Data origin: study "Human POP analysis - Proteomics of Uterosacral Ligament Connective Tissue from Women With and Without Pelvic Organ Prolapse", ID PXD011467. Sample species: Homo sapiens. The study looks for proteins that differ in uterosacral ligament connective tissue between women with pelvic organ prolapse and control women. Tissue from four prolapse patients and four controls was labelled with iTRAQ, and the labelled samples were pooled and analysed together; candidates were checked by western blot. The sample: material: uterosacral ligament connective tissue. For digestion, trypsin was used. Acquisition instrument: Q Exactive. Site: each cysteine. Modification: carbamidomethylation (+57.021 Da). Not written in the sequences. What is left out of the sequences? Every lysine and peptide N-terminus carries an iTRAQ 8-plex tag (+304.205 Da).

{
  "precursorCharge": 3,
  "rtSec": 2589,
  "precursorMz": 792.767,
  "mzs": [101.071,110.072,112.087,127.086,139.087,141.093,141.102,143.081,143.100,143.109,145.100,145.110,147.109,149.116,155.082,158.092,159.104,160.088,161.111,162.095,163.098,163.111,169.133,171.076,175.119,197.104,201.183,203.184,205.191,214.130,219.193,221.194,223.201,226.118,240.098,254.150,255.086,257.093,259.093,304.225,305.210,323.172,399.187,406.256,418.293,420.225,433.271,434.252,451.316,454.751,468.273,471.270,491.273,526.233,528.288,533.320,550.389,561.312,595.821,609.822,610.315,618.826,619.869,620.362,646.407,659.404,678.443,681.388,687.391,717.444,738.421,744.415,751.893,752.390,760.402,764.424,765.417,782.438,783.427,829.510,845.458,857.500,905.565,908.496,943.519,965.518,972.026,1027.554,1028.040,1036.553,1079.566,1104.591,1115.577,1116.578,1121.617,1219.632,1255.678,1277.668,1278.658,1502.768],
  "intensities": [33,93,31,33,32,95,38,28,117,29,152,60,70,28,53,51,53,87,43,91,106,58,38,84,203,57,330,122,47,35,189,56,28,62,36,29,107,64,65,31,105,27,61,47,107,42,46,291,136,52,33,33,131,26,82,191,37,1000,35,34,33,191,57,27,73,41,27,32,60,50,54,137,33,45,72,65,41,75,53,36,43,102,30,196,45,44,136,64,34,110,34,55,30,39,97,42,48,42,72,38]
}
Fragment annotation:
m/z 175.119: y1 +R
m/z 471.270: y5
m/z 528.288: y6 +G
m/z 738.421: y8 +PI
m/z 908.496: y10 +P[+15.9949]G
m/z 454.751: y10^2+
m/z 1121.617: y12 +GR
m/z 561.312: y12^2+
m/z 618.826: y13^2+ +D
m/z 760.402: y16^2+ +P[+15.9949]GI
m/z 845.458: y18^2+ +GL
m/z 943.519: y20^2+ +PV
m/z 972.026: y21^2+ +G
m/z 434.252: b1 +E
m/z 491.273: b2 +G
m/z 687.391: b4 +PV
m/z 744.415: b5 +G
m/z 857.500: b6 +L
m/z 1027.554: b8 +P[+15.9949]G
m/z 1255.678: b10 +ID
m/z 158.092: y1-NH3
m/z 1104.591: y12-NH3
m/z 1219.632: y13-NH3
m/z 609.822: y13-H2O^2+
m/z 610.315: y13-NH3^2+
m/z 1502.768: y16-NH3
m/z 751.893: y16-NH3^2+
m/z 782.438: b13-H2O^2+
m/z 406.256: a1
m/z 659.404: a4
m/z 829.510: a6
m/z 127.086: GP-CO internal
m/z 143.081: P[+15.9949]G-CO internal
m/z 155.082: GP internal
m/z 171.076: P[+15.9949]G internal
m/z 214.130: GR internal
m/z 226.118: GPA internal
m/z 254.150: GPV internal
m/z 399.187: P[+15.9949]GID internal
m/z 112.087: immonium R-NH3
m/z 305.210: tag ion
m/z 752.390: y16-NH3^2+ M+1
Leading candidate: EGPVGLP[+15.9949]GIDGRP[+15.9949]GPIGPAGAR
Confidence in the match: 70%
Other candidates: another sequence or form 30%